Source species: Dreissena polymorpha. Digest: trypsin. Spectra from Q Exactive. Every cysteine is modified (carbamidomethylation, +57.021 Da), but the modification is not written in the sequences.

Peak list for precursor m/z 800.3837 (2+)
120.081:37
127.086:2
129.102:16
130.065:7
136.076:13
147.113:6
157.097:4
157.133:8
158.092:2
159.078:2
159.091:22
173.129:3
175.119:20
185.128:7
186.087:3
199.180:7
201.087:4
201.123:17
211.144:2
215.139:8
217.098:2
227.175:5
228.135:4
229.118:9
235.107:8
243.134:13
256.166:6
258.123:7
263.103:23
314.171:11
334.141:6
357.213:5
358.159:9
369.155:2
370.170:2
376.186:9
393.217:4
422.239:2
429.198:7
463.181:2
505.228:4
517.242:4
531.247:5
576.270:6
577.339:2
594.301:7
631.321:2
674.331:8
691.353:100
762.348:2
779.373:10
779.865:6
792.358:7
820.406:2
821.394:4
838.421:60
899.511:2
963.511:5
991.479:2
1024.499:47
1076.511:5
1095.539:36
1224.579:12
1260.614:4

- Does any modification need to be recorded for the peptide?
  No modification to report.

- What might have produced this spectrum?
  FDLEAWFPGSGAFR
Match confidence: secure

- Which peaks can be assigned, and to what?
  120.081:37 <imm F>
127.086:2 <?>
129.102:16 <?>
130.065:7 <?>
136.076:13 <?>
147.113:6 <?>
157.097:4 <?>
157.133:8 <?>
158.092:2 <y1-17>
159.078:2 <?>
159.091:22 <imm W>
173.129:3 <?>
175.119:20 <y1>
185.128:7 <?>
186.087:3 <?>
199.180:7 <?>
201.087:4 <internal EA>
201.123:17 <internal DL-28>
211.144:2 <?>
215.139:8 <internal LE-28>
217.098:2 <?>
227.175:5 <?>
228.135:4 <?>
229.118:9 <internal DL>
235.107:8 <a2>
243.134:13 <internal LE>
256.166:6 <?>
258.123:7 <internal AW>
263.103:23 <b2>
314.171:11 <internal LEA>
334.141:6 <?>
357.213:5 <?>
358.159:9 <internal DLE>
369.155:2 <?>
370.170:2 <internal PGSGA>
376.186:9 <b3>
393.217:4 <?>
422.239:2 <?>
429.198:7 <internal DLEA>
463.181:2 <?>
505.228:4 <b4>
517.242:4 <internal PGSGAF>
531.247:5 <?>
576.270:6 <b5>
577.339:2 <?>
594.301:7 <y6>
631.321:2 <?>
674.331:8 <y7-17>
691.353:100 <y7>
762.348:2 <b6>
779.373:10 <?>
779.865:6 <?>
792.358:7 <?>
820.406:2 <y8-18>
821.394:4 <y8-17>
838.421:60 <y8>
899.511:2 <?>
963.511:5 <?>
991.479:2 <?>
1024.499:47 <y9>
1076.511:5 <?>
1095.539:36 <y10>
1224.579:12 <y11>
1260.614:4 <?>

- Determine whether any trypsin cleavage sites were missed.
  No missed cleavages.

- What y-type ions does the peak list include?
  y1, y6, y7, y8, y9, y10 and y11.

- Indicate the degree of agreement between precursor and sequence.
  Calculation gives m/z 800.3832, hence an error of +0.7 ppm.

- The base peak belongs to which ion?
  The ion at m/z 691.353 is y7, corresponding to the last 7 residues (PGSGAFR), charge 1+.